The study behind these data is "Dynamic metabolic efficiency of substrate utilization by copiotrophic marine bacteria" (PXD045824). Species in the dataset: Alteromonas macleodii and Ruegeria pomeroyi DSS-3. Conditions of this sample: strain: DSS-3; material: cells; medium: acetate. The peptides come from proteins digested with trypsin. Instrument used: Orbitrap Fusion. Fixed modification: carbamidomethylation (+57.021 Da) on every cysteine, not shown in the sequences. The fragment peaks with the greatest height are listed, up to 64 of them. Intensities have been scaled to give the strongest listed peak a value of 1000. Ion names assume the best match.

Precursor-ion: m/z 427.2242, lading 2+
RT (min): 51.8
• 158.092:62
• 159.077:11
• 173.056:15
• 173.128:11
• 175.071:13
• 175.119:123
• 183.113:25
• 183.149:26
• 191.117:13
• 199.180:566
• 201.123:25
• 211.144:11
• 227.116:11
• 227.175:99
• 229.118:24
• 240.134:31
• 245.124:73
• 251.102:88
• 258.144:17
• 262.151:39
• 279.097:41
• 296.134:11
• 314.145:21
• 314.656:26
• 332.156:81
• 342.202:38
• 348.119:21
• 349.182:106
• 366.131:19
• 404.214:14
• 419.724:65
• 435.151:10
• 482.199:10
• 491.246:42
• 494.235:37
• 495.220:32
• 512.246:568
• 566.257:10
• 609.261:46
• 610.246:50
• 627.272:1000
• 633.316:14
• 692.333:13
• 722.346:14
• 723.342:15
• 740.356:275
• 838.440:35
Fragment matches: 175.119 is y1 +R; 262.151 is y2 +S; 349.182 is y3 +S; 512.246 is y4 +Y; 627.272 is y5 +D; 740.356 is y6 +L; 227.175 is b2 +LL; 342.202 is b3 +D; 158.092 is y1-NH3; 245.124 is y2-NH3; 332.156 is y3-NH3; 494.235 is y4-H2O; 495.220 is y4-NH3; 609.261 is y5-H2O; 610.246 is y5-NH3; 722.346 is y6-H2O; 199.180 is a2; 175.071 is int(SS); 201.123 is int(LD-CO); 229.118 is int(LD); 251.102 is int(YS); 279.097 is int(DY); 348.119 is int(DYS-H2O); 366.131 is int(DYS)
Ranked matches:
- LLDYSSR | 99%
PTMs: none | Bonds covered: 6 of 6 | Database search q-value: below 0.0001 | Protein match: Glutamate/glutamine/aspartate/asparagine ABC transporter, permease protein (SPO0520, Q5LW23) | Precursor neutral mass: 852.434 Da | Residues the ladder does not order: none